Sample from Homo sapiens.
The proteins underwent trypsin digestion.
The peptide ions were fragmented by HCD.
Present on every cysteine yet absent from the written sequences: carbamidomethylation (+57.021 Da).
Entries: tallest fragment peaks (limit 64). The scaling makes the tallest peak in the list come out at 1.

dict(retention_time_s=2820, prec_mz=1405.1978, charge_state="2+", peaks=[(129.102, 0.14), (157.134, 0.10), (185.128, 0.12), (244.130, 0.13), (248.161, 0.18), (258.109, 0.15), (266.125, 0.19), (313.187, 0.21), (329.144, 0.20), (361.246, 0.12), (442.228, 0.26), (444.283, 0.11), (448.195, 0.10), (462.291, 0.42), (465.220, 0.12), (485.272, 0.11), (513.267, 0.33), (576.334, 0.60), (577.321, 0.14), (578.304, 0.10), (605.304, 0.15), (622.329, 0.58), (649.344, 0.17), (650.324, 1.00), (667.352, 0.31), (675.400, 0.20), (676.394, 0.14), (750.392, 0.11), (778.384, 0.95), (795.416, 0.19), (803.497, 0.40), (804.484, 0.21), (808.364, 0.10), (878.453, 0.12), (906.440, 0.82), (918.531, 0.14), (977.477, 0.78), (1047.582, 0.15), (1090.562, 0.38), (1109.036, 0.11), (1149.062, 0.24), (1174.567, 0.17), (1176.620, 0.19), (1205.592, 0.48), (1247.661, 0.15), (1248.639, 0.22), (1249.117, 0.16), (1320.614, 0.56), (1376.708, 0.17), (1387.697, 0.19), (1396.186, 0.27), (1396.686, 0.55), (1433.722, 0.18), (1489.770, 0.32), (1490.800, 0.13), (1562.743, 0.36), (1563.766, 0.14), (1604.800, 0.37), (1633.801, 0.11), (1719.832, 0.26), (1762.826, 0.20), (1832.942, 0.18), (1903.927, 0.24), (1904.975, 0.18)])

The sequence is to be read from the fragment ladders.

Precursor m/z = 1405.1978, charge = 2+, neutral mass = 2808.381 Da.

From the C-terminus, the y series, with water plus one proton (19.018) as its origin:
y2 248.161: +229.143 = possibly K + T
y3 361.246: +113.085 = L/I
y4 462.291: +101.045 = T
y5 576.334: +114.043 = N
y6 675.400: +99.066 = V
y7 803.497: +128.097 = K
y8 918.531: +115.034 = D
y9 1047.582: +129.051 = E
y10 1176.620: +129.038 = E
y11 1247.661: +71.041 = A
y12 1376.708: +129.047 = a mass that would fit E
y14 1604.800: +228.092 = possibly D + L/I, or E + V, or M + P, or N + N
y15 1719.832: +115.032 = D
Between the last y ion and the whole peptide (MH+): 1089.56 = a gap, left open

b series (read from the N-terminus; start 1.007, a proton):
b2 185.128: +184.121 = possibly A + L/I
b3 313.187: +128.059 = Q
b4 442.228: +129.041 = E
b5 513.267: +71.039 = A
b6 650.324: +137.057 = H
b7 778.384: +128.060 = Q
b8 906.440: +128.056 = Q
b9 977.477: +71.037 = A
b10 1090.562: +113.085 = L/I
b11 1205.592: +115.030 = D
b12 1320.614: +115.022 = D
b14 1562.743: +242.129 = possibly E + L/I, or K + N
b16 1762.826: +200.083 = possibly A + E

Given the precursor mass, the b ion at 1320.614 and the y ion at 1376.708 break bonds that are 113.07 apart: L/I

From these steps alone: [184.121 Da]QEAHQQALDDL[129.047 Da]AEEDKVNTL[229.143 Da]. I and L are not distinguished.

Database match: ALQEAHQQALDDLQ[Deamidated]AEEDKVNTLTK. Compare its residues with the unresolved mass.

Gap 184.121 -> AL (184.121)
Gap 129.047 -> Q[Deamidated] (129.043)
Gap 229.143 -> TK (229.143)
Total: 2808.378 Da calculated, 2808.381 Da from the precursor.

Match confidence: 99%
Assigned peaks: y1-18 = 129.102, a2 = 157.134, b2 = 185.128, internal-DK = 244.130, y2 = 248.161, internal-QE = 258.109, internal-HQ = 266.125, b3 = 313.187, internal-QEA = 329.144, y3 = 361.246, b4 = 442.228, y4-18 = 444.283, y4 = 462.291, internal-AHQQ = 465.220, a5 = 485.272, b5 = 513.267, y5 = 576.334, a6 = 622.329, b6 = 650.324, y6 = 675.400, a7 = 750.392, b7 = 778.384, y7 = 803.497, a8 = 878.453, b8 = 906.440, y8 = 918.531, b9 = 977.477, y9 = 1047.582, b10 = 1090.562, y20^2 = 1149.062, b21^2 = 1174.567, y10 = 1176.620, b11 = 1205.592, y11 = 1247.661, y22^2 = 1249.117, b12 = 1320.614, y12 = 1376.708, precursor-18^2 = 1396.186, precursor-17^2 = 1396.686, b13 = 1433.722, y13 = 1489.770, b14 = 1562.743, y14 = 1604.800, b15 = 1633.801, y15 = 1719.832, b16 = 1762.826, y17 = 1903.927